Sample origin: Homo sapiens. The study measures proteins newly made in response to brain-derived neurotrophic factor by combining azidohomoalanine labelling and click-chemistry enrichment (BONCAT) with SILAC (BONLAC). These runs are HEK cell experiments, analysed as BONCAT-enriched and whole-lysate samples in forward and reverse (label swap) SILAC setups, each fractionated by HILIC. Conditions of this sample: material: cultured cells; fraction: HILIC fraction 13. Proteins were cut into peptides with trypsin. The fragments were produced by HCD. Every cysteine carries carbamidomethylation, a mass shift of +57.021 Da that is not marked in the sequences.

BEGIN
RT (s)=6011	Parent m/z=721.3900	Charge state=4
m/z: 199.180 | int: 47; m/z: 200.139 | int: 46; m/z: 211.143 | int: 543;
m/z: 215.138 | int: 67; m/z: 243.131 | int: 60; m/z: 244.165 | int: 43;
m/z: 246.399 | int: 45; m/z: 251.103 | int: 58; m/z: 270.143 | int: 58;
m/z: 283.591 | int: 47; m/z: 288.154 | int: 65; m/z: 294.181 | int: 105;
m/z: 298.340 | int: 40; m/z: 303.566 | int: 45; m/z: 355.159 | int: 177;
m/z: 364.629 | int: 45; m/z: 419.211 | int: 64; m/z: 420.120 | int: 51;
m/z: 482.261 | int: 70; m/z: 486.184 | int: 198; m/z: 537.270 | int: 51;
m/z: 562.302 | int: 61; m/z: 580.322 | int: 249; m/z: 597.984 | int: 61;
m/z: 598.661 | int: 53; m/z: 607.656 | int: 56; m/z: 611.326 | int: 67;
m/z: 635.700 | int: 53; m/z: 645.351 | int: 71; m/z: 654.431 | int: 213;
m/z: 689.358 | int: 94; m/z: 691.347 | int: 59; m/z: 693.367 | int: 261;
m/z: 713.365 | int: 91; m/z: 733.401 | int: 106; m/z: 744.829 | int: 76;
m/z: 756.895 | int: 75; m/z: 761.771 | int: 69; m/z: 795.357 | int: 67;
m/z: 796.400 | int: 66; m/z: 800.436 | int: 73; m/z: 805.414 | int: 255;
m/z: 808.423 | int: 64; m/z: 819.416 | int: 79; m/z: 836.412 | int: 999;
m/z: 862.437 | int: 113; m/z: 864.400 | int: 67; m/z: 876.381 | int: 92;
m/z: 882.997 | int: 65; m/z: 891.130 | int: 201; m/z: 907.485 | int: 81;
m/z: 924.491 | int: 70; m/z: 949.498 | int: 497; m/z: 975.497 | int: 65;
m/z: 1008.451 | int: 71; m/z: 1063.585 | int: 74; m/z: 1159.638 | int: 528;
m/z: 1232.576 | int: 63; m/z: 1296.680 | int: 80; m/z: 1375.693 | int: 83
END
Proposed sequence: LPSGEDYNLKLELLHPIIPEQSTFK isolated at M+1
Confidence: 0.90
Molecular formula: C133H209N31O40
Intensity explained: 53%
Bond coverage: 10 of 24
Observed mass: 2881.531 Da (M+1 peak)
Peaks accounted for: 294.181 = y2 +FK; 482.261 = y4 +ST; 836.412 = y7 +PEQ; 949.498 = y8 +I; 1159.638 = y10 +PI; 580.322 = y10^2+; 1296.680 = y11 +H; 882.997 = y15^2+; 761.771 = y19^3+; 891.130 = y23^3+; 211.143 = b2 +LP; 876.381 = b8; 1063.585 = b19-17^2+; 355.159 = int PEQ; 486.184 = int PSGED